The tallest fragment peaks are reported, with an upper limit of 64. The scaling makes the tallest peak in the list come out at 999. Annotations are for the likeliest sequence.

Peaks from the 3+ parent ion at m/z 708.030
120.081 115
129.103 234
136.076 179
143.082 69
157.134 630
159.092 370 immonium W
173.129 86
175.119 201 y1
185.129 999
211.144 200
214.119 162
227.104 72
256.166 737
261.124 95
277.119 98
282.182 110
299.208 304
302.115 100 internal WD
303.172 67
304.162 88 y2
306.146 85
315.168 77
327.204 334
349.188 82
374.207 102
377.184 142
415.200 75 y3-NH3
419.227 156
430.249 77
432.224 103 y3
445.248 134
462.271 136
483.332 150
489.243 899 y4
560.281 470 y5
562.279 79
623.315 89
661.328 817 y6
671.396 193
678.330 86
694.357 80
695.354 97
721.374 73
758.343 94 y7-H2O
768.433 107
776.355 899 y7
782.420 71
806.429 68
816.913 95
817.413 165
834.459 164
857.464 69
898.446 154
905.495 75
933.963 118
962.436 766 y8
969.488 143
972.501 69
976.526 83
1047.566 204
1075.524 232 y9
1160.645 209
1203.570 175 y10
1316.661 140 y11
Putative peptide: GRGQ[Deamidated]RIHLQLWDTAGQER
Match probability: 80%

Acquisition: The sample comes from Homo sapiens. Fragmentation was done with HCD.